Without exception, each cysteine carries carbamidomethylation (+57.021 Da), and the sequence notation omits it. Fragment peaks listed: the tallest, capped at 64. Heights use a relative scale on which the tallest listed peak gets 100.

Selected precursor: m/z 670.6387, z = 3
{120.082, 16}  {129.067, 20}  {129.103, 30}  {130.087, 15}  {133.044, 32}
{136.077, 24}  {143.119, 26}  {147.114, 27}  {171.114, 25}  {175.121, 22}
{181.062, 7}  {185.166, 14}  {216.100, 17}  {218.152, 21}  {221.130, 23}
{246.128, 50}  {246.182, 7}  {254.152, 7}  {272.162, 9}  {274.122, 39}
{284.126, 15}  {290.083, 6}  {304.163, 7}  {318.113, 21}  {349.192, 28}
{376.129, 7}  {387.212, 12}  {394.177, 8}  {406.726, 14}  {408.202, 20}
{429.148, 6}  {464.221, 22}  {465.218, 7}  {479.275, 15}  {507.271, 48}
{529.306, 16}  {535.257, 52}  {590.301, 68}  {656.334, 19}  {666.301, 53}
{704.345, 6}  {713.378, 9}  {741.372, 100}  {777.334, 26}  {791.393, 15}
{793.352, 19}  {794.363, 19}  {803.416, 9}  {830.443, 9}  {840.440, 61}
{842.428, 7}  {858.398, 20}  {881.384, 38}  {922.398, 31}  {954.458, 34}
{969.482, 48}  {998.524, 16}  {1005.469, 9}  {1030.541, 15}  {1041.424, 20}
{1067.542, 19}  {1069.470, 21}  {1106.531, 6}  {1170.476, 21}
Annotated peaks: b2 at 129.067; y1-H2O at 129.103; y1-NH3 at 130.087; imm C(cam) at 133.044; imm Y at 136.077; internal AV-CO at 143.119; y1 at 147.114; internal AV at 171.114; internal SQ at 216.100; y2 at 218.152; internal EC at 290.083; internal MAD at 318.113; y3 at 349.192; internal CSQ at 376.129; b5 at 408.202; y4 at 464.221; a6 at 479.275; b6 at 507.271; y5 at 535.257; y6 at 666.301; a8 at 713.378; b8 at 741.372; y7-NH3 at 777.334; y14-NH3++ at 793.352; y7 at 794.363; b9 at 840.440; y8 at 881.384; b10 at 969.482; y9 at 1041.424; y10 at 1170.476
Matches:
  AGAAHVYAVECSQMADMAK, 0.99
Calculated monoisotopic mass: 2008.8805 Da | Explained intensity: 60% | Bond coverage: 14 of 18 | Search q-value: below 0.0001 | Observed mass: 2008.894 Da | Residues the ladder does not order: A1-G2, A3-H5, Y7-A8

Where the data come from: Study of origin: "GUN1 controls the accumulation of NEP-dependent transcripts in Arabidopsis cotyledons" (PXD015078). The sample under study is from Arabidopsis thaliana. Digestion was done with trypsin. Data acquired on Q Exactive.